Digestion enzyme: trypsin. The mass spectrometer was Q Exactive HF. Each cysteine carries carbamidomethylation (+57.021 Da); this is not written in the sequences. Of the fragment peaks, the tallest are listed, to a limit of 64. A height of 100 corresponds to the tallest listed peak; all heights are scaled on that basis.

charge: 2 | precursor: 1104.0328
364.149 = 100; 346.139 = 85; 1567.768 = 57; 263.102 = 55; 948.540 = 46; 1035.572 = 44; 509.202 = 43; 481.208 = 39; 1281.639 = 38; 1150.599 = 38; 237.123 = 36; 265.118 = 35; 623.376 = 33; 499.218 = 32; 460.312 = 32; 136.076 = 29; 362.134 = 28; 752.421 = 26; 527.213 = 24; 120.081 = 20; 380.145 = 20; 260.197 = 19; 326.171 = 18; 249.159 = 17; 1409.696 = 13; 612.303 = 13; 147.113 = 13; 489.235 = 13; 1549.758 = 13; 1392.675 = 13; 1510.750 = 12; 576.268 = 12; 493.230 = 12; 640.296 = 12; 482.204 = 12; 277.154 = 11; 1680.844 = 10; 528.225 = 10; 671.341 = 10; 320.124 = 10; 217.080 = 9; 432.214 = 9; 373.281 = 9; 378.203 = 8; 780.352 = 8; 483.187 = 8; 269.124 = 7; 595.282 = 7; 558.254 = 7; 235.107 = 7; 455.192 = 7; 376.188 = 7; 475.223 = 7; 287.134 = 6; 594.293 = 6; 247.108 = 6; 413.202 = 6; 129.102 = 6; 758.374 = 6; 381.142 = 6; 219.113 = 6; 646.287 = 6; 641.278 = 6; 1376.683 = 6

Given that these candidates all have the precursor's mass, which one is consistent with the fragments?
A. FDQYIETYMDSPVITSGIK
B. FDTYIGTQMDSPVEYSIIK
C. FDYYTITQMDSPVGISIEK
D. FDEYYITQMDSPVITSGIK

Answer: B (FDTYIGTQMDSPVEYSIIK). Tally of matched b and y ions: 3 for A, 18 for B, 2 for C and 4 for D.

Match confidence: confident, 99%
Peak assignments: 120.081 imm. F; 129.102 y(1)-H2O; 136.076 imm. Y; 147.113 y(1); 217.080 internal DT; 235.107 a(2); 237.123 internal TY-CO; 247.108 internal TY-H2O; 249.159 internal YI-CO; 260.197 y(2); 263.102 b(2); 265.118 internal TY; 269.124 internal GTQ-H2O; 277.154 internal YI; 287.134 internal GTQ; 326.171 internal PVE; 346.139 b(3)-H2O; 362.134 internal DTY-H2O; 364.149 b(3); 373.281 y(3); 378.203 internal TYI; 380.145 internal DTY; 413.202 internal SPVE; 460.312 y(4); 489.235 internal PVEY; 493.230 internal DTYI; 499.218 a(4); 509.202 b(4)-H2O; 527.213 b(4); 576.268 internal PVEYS; 612.303 a(5); 623.376 y(5); 640.296 b(5); 752.421 y(6); 780.352 b(7)-H2O; 948.540 y(8); 1035.572 y(9); 1150.599 y(10); 1281.639 y(11); 1392.675 y(12)-NH3; 1409.696 y(12); 1510.750 y(13); 1549.758 y(14)-H2O; 1567.768 y(14); 1680.844 y(15)